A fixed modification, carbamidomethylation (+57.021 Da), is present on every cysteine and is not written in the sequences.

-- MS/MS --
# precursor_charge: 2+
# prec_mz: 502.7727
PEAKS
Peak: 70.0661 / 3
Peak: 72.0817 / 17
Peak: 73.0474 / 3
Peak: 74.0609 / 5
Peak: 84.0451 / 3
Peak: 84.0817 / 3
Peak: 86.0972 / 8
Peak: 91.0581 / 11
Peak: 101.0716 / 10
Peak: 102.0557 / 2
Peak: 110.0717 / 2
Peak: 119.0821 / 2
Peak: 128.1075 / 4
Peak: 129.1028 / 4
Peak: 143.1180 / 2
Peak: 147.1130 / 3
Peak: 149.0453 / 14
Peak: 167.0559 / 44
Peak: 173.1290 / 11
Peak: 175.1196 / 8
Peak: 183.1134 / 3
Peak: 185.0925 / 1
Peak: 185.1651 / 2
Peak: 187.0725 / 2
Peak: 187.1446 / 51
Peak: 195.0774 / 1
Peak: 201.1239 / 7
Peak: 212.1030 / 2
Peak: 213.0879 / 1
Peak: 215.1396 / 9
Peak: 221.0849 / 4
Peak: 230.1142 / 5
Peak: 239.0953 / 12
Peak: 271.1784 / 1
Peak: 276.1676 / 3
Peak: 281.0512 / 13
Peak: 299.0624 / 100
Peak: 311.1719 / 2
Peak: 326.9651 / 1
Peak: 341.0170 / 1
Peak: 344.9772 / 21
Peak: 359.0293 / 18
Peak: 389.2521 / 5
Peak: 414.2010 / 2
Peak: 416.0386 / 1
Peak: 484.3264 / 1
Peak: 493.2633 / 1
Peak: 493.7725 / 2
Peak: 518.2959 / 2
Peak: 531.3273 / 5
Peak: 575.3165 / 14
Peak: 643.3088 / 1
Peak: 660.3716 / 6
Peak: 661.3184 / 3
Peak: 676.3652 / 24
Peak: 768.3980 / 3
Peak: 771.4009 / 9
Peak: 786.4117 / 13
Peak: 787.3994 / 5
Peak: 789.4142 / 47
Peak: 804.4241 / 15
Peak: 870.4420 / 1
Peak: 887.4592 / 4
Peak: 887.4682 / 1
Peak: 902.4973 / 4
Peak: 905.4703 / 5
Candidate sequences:
1. VTQTGELTR (prob. 99%)
Bond coverage: 8 of 8
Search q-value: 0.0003
Neutral mass: 1003.531 Da
Assigned peaks: 175.12 is y1, 276.17 is y2, 389.25 is y3, 518.30 is y4, 575.32 is y5, 676.37 is y6, 804.42 is y7, 905.47 is y8, 201.12 is b2, 786.41 is y7-H2O, 787.40 is y7-NH3, 887.46 is y8-H2O, 183.11 is b2-H2O, 311.17 is b3-H2O, 173.13 is a2, 493.77 is precursor-H2O++, 72.08 is immonium V, 74.06 is immonium T, 84.05 is immonium E-H2O, 86.10 is immonium L/I, 101.07 is immonium Q, 102.06 is immonium E

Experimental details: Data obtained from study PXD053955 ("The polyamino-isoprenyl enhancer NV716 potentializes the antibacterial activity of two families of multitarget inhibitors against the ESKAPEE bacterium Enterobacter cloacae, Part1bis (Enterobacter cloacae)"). Sample: Enterobacter cloacae. Sample details: strain: ATCC 23355; material: cell lysate; extract: streptavidin enrichment of click-labelled proteins. Enzymatic digestion was performed using trypsin. Data acquired on Q Exactive Plus. Peaks come from MaxQuant's processed lists, in which most multiply charged fragments are given as 1+.